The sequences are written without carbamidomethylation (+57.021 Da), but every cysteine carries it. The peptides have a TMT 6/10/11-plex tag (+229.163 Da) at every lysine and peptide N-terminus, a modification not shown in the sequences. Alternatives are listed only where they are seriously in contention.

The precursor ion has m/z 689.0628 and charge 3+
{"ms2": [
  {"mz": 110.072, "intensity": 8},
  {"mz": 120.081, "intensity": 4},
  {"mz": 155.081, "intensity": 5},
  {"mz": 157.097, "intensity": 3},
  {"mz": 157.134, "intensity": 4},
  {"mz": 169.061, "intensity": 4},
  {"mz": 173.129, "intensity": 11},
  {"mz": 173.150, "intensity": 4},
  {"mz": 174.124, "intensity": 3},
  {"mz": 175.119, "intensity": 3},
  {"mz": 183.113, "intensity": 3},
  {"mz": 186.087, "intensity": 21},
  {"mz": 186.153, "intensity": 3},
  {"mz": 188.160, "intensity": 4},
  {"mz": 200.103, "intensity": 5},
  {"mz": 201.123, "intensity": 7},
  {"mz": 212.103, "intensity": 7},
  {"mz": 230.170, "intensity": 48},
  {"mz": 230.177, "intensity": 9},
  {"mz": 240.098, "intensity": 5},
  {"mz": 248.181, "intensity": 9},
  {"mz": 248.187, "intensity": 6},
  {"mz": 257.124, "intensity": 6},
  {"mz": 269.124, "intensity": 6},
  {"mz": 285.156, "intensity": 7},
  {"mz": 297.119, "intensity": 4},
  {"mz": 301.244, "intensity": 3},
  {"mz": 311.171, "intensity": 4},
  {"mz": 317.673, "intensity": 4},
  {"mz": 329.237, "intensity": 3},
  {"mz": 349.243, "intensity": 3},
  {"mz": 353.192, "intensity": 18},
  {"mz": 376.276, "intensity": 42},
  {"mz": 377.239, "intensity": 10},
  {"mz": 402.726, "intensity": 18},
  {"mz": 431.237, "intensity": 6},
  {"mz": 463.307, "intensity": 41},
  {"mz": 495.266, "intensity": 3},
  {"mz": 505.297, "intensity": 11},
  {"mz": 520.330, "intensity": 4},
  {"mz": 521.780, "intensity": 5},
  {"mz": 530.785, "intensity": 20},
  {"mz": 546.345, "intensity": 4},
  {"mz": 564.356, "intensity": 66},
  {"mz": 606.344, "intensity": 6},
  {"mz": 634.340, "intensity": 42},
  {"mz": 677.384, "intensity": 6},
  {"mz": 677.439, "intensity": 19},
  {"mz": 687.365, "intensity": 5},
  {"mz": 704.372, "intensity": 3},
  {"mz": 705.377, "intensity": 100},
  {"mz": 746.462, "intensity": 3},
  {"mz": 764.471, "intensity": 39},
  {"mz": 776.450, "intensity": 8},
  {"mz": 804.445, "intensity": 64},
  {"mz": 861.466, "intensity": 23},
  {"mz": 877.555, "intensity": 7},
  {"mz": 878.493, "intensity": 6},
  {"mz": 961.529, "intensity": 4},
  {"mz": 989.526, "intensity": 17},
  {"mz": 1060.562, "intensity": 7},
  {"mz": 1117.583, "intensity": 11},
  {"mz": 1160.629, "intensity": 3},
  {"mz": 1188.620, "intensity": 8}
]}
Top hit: FQEAVGQAGAISITSK
Assignment confidence: very strong, 99%
Modified residues: only the fixed ones; Molecular formula: C86[13C]8H155N21[15N]2O28; Monoisotopic mass: 2064.1621 Da; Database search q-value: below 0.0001; Observed mass: 2064.167 Da
Ions assigned: y1 +K (376.276) | y2 +S (463.307) | y3 +T (564.356) | y4 +I (677.439) | y5 +S (764.471) | y6 +I (877.555) | b1 +F (377.239) | b2 +Q (505.297) | b3 +E (634.340) | b4 +A (705.377) | b5 +V (804.445) | b6 +G (861.466) | b7 +Q (989.526) | b8 +A (1060.562) | b9 +G (1117.583) | b10 +A (1188.620) | y3-H2O (546.345) | y5-H2O (746.462) | b4-H2O (687.365) | a1 (349.243) | a3 (606.344) | a4 (677.384) | a5 (776.450) | a7 (961.529) | a10 (1160.629) | int. VG (157.097) | int. IS-CO (173.129) | int. IS-H2O (183.113) | int. GQ (186.087) | int. QA (200.103) | int. IS (201.123) | int. GQA (257.124) | int. VGQ (285.156) | imm F (120.081) | tag ion (230.170)

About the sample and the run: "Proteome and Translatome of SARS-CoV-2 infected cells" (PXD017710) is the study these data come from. The biological source of the sample is Homo sapiens. Conditions of this sample: run type: fraction series; material: cells; fraction: 6. Proteolysis was carried out with trypsin. Spectra from Q Exactive HF, fragmentation method HCD.